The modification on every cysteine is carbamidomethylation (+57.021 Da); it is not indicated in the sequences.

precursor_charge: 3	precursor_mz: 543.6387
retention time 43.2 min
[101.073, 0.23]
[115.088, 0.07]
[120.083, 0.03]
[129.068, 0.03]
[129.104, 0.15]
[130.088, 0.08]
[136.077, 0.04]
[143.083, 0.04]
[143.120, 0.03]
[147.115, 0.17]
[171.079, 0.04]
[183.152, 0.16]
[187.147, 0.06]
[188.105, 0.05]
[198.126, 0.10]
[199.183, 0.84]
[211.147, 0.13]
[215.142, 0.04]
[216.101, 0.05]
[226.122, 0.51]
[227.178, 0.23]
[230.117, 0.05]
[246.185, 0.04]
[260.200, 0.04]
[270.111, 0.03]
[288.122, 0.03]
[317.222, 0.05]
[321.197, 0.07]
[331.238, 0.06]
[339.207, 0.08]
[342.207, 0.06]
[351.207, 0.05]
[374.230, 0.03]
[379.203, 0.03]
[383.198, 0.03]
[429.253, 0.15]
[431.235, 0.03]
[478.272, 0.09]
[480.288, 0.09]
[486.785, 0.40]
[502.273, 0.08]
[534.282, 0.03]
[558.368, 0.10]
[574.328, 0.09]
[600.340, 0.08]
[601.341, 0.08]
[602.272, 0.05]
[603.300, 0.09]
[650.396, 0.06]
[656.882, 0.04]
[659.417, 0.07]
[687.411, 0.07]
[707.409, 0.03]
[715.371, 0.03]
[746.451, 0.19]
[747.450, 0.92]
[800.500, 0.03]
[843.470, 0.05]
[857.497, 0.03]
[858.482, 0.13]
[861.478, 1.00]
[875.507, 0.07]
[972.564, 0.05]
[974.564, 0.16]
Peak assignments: 101.073 [Q immonium], 129.104 [y1-H2O], 130.088 [y1-NH3], 147.115 [y1], 188.105 [a2], 216.101 [b2], 600.340 [y10 2+], 603.300 [y5], 656.882 [y11 2+], 707.409 [y12 2+]
Suggested sequence: NTTILQNLKPNMNK, probability 0.90
Formula: C69H121N21O22S; Monoisotopic mass: 1627.8716 Da; Share of listed intensity explained: 12%; Observed mass: 1627.894 Da
Probably co-isolated: LPQPGIYAVK/2 at m/z 543.33, with 211.147 [b2], 246.185 [y2], 317.222 [y3], 339.207 [b3], 480.288 [y4], 650.396 [y6], 747.450 [y7], 875.507 [y8], 972.564 [y9]

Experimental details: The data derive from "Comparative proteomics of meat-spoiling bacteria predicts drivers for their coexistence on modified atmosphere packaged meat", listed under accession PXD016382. Recorded for this sample: material: bacterial cells; medium: meat simulation medium; time: exponential growth phase. Digested with trypsin. Instrument: Q Exactive HF-X; fragmentation: HCD.